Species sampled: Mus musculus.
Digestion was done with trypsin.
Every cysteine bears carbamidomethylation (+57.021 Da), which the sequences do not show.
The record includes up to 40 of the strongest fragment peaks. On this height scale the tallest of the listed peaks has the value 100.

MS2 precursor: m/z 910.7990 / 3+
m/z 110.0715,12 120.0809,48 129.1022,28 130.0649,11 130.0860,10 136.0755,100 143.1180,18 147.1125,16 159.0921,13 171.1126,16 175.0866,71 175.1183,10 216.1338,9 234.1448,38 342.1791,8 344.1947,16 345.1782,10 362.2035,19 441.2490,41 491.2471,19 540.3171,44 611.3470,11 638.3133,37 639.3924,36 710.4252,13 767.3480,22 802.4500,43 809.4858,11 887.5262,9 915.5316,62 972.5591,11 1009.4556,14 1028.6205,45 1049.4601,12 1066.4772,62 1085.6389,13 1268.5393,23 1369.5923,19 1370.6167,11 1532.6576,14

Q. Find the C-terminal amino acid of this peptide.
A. Lysine (K).

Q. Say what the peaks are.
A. 120.08 imm(F) | 129.10 y1-H2O | 130.09 y1-NH3 | 136.08 imm(Y) | 143.12 a2 | 147.11 y1 | 159.09 imm(W) | 171.11 b2 | 216.13 y2-H2O | 234.14 y2 | 342.18 int PPF | 344.19 y3-H2O | 345.18 y3-NH3 | 362.20 y3 | 441.25 int PPFV | 491.25 y4 | 540.32 int PPFVV | 611.35 b6 | 638.31 y5 | 710.43 b7 | 767.35 y6 | 809.49 b8 | 972.56 b9 | 1009.46 y8 | 1049.46 y9-NH3 | 1066.48 y9 | 1085.64 b10 | 1268.54 y10 | 1369.59 y11 | 1532.66 y12

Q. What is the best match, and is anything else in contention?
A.
1. VAPPFVVVYLIYTW(ox)GNQEFEQSK, 90%